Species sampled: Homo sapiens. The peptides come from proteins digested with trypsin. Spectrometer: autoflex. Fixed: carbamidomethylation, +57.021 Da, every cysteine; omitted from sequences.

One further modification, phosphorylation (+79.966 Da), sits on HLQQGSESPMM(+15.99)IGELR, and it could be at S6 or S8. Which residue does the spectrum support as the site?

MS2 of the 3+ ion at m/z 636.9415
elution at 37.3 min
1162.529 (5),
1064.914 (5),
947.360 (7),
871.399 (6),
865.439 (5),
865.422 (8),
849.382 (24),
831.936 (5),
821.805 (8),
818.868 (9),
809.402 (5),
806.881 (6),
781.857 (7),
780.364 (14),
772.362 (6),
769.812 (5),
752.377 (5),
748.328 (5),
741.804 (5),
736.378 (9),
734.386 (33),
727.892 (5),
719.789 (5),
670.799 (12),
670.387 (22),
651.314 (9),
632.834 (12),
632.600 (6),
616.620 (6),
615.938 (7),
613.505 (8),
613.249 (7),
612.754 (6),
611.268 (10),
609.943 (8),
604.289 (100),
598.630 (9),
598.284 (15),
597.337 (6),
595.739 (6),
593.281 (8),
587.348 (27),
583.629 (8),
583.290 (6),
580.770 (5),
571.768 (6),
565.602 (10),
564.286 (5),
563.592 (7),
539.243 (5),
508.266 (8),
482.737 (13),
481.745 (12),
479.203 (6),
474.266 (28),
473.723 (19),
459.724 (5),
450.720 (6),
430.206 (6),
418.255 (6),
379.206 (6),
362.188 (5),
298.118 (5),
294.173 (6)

b6 at 651.314 and b7 at 780.364 can be explained by S8 but not by S6. The modified residue is S8: HLQQGSES(+79.97)PMM(+15.99)IGELR.

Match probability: 98%
Matched peaks:
  294.173 y5^2
  379.206 b3
  473.723 b9-H3PO4^2
  474.266 y4
  481.745 y8^2
  539.243 b10-H3PO4^2
  564.286 b5
  580.770 y10-H3PO4^2
  587.348 y5
  604.289 parent-H3PO4^3
  612.754 b11-H3PO4^2
  651.314 b6
  670.387 y6-CH4SO
  734.386 y6
  780.364 b7
  818.868 b15-H3PO4^2
  849.382 b8-H3PO4
  865.422 y7
  947.360 b8